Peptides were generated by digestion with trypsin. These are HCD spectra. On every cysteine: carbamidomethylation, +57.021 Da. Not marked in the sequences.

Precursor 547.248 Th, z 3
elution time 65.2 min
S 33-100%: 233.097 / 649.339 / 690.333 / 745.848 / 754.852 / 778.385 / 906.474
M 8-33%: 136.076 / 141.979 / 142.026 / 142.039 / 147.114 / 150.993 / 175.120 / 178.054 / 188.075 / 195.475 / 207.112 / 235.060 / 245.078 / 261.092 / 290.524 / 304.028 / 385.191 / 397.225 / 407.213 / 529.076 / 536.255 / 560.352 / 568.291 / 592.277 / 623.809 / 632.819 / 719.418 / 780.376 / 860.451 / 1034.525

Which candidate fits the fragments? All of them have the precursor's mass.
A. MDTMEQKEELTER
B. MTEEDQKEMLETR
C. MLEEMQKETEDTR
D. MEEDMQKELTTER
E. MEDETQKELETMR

E, which is MEDETQKELETMR. b and y ions matched in the spectrum: 2 for A, 7 for B, 2 for C, 5 for D and 12 for E.

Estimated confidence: firm
Peak annotations: 175.12 is y1; 233.10 is a2; 245.08 is int(ED); 261.09 is b2; 407.21 is y3; 536.26 is y4; 568.29 is y9^2; 623.81 is y10-H2O^2; 632.82 is y10^2; 649.34 is y5; 690.33 is y11^2; 745.85 is y12-H2O^2; 754.85 is y12^2; 778.39 is y6; 906.47 is y7; 1034.53 is y8